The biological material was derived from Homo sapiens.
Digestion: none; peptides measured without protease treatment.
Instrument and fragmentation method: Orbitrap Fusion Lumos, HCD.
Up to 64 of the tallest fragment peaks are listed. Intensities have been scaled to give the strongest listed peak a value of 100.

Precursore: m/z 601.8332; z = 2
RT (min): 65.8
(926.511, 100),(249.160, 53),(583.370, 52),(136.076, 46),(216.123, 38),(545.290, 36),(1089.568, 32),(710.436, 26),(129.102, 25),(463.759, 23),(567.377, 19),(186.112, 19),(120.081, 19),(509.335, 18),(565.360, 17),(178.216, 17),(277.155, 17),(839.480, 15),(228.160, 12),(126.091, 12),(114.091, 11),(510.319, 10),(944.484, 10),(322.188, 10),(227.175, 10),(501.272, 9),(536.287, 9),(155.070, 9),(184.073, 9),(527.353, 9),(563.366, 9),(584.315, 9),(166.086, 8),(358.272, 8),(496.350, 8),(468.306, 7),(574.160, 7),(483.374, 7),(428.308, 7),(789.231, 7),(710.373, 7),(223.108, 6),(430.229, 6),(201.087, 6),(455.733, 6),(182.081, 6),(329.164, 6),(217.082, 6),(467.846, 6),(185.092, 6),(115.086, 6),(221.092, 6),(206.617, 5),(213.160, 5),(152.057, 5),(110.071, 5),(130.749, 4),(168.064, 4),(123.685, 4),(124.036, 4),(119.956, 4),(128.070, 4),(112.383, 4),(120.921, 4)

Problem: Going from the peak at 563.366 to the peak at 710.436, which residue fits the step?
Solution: For a gap of 147.070, the match is phenylalanine (F), with residue mass 147.068.

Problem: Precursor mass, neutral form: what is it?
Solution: A neutral mass of 1201.652 Da follows from (m/z − 1.00728) × 2.

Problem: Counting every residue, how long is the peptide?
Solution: Its length is 9 residues.

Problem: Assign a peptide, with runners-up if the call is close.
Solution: IYSEFLKRF
Confidence: 99%

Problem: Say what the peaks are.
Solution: 926.511 is y7; 249.160 is a2; 136.076 is immonium Y; 545.290 is y8++; 1089.568 is y8; 710.436 is y5; 463.759 is y7++; 120.081 is immonium F; 277.155 is b2; 839.480 is y6; 322.188 is y2; 536.287 is y8-H2O++; 563.366 is y4; 166.086 is y1; 217.082 is int SE

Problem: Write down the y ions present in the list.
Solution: y1, y2, y4, y5, y6, y7 and y8.

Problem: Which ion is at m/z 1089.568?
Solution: m/z 1089.568 = y8; the last 8 residues (YSEFLKRF), charge 1+.